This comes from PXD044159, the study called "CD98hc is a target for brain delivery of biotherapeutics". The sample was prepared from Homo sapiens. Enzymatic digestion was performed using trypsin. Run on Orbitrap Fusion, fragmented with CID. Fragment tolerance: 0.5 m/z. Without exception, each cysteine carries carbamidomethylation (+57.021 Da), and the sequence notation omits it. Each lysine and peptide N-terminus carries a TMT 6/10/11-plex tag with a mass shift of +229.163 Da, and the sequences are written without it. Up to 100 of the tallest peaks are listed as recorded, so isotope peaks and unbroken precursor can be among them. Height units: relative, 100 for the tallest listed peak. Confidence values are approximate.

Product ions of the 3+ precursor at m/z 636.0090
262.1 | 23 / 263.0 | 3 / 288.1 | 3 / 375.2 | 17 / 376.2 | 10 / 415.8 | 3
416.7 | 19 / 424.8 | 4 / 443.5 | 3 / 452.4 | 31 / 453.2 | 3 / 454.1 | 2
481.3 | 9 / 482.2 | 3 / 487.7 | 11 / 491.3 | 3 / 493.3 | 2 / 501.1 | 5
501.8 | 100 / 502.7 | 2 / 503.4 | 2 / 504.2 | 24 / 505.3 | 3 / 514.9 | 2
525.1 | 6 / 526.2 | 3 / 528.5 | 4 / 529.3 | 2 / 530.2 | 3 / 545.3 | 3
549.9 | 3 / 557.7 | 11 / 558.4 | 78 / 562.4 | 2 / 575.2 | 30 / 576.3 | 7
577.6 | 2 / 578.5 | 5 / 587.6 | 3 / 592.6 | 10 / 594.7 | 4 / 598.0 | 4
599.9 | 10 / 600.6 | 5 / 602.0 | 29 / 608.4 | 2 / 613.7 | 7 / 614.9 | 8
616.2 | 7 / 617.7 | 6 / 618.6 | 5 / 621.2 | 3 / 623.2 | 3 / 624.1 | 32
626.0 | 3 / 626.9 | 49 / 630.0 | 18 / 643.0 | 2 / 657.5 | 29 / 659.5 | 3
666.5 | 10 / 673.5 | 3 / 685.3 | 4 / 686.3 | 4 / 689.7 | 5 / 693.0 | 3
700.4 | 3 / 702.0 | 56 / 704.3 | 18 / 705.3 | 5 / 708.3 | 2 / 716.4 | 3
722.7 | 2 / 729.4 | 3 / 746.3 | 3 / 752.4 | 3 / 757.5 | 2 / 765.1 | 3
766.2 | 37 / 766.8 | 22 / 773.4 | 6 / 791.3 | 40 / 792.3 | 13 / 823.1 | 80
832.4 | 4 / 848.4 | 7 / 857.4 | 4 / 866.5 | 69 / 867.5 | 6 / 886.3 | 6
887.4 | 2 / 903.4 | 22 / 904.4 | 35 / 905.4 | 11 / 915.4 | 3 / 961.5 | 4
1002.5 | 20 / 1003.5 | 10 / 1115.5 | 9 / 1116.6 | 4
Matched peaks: y2 +SR (262.1); y3 +L (375.2); y4 +E (504.2); y5 +A (575.2); y6 +E (704.3); y7 +S (791.3); y8 +L (904.4); b5 (685.3); b6 +M[Oxidation] (832.4); b6^2 (416.7); b7 +A (903.4); b8 +V (1002.5); b8^2 (501.8); b9 +L (1115.5); b9^2 (558.4); b10^2 +S (602.0); b11^2 +E (666.5); b12^2 +A (702.0); b13^2 +E (766.2); b14^2 +L (823.1); b15^2 +S (866.5); b11-18^2 (657.5); b7^2 or y8^2 (452.4); p-18^3 (630.0); y4 13C (505.3); y5 13C (576.3); y6 13C (705.3); y7 13C (792.3); y8 13C (905.4); b9 13C (1116.6)
Possible identities:
  IIGGDM[Oxidation]AVLSEAELSR	99%
Modifications: oxidation on M6
Chemical formula: C78[13C]4H141N20[15N]O28S
Calculated mass: 1905.0080 Da
Error: -1.5 ppm
Share of listed intensity explained: 68%
Species: Homo sapiens
Neutral mass: 1905.005 Da
Residues the ladder does not order: I1-D5